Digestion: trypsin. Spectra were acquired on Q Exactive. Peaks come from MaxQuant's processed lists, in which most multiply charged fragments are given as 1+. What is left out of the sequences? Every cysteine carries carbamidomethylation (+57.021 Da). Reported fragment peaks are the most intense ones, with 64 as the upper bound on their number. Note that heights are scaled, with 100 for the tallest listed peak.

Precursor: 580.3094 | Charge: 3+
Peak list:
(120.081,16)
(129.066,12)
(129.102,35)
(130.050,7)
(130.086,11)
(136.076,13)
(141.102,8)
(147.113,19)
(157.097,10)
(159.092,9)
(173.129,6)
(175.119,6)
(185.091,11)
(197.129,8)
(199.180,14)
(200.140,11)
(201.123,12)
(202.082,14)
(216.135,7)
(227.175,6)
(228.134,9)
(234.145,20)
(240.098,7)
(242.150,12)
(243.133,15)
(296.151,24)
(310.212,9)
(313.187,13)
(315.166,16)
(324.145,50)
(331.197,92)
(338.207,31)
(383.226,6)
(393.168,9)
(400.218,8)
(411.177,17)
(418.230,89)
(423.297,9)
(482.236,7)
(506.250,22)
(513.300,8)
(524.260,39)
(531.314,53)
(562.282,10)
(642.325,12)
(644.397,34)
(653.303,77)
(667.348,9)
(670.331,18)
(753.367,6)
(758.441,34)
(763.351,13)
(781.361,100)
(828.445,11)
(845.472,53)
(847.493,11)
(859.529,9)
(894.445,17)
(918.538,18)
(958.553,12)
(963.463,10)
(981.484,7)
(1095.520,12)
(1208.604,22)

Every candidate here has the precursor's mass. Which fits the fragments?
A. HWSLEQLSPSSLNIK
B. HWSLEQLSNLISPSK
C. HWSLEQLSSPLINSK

Answer: B, HWSLEQLSNLISPSK. Ion matches (b and y): 12 for A, 18 for B and 12 for C.

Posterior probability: 0.99
Explained peaks:
  147.113 y1 +K
  234.145 y2 +S
  331.197 y3 +P
  418.230 y4 +S
  531.314 y5 +I
  644.397 y6 +L
  758.441 y7 +N
  845.472 y8 +S
  958.553 y9 +L
  324.145 b2 +HW
  411.177 b3 +S
  524.260 b4 +L
  653.303 b5 +E
  781.361 b6 +Q
  894.445 b7 +L
  981.484 b8 +S
  1095.520 b9 +N
  1208.604 b10 +L
  129.102 y1-18
  130.086 y1-17
  216.135 y2-18
  313.187 y3-18
  157.097 y3-18^2+
  400.218 y4-18
  513.300 y5-18
  828.445 y8-17
  393.168 b3-18
  506.250 b4-18
  763.351 b6-18
  963.463 b8-18
  482.236 b8-18^2+
  296.151 a2
  753.367 a6
  173.129 internal-SL-28
  185.091 internal-SP
  199.180 internal-LI-28
  200.140 internal-NL-28
  201.123 internal-SL
  202.082 internal-SN
  227.175 internal-LI
  228.134 internal-NL
  242.150 internal-QL
  243.133 internal-LE
  315.166 internal-LSN
  159.092 imm W